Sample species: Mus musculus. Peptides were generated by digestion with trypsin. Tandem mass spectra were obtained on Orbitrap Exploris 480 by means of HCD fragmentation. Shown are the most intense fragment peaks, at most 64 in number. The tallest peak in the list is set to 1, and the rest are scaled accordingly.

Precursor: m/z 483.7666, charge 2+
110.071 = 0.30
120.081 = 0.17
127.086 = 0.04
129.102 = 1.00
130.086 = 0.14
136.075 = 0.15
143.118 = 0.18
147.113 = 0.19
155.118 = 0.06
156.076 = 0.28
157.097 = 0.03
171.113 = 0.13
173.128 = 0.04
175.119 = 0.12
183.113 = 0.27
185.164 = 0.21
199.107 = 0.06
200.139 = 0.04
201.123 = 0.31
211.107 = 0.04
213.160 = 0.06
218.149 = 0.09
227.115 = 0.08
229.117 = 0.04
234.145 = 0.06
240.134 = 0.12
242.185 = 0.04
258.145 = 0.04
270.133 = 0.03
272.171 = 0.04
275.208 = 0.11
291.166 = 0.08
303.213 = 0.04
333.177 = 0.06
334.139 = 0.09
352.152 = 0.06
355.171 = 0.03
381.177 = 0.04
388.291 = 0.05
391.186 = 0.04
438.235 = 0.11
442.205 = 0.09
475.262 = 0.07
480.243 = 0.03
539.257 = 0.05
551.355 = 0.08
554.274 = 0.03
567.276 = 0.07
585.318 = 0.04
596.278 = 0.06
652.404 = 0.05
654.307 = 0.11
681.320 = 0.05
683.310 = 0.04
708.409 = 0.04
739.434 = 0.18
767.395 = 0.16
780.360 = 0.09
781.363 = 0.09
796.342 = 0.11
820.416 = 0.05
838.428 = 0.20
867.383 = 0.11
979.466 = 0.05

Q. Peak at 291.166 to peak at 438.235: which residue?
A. The gap comes to 147.069. The residue that fits is phenylalanine (F), residue mass 147.068.

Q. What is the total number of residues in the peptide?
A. Residue count: 9.

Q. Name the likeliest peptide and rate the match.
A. KALSEFGSK (99%)

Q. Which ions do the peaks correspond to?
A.
147.113 y1
234.145 y2
291.166 y3
438.235 y4
567.276 y5
654.307 y6
767.395 y7
838.428 y8
200.139 b2
820.416 b8
129.102 y1-H2O
130.086 y1-NH3
211.107 y4-NH3++
183.113 b2-NH3
334.139 internal EFG
120.081 immonium F
Looks chimeric with: VADNSFDAK/2 at m/z 483.73, with b2 171.113, y2 218.149, y3 333.177, y4 480.243, y6 681.320, y7 796.342, y8 867.383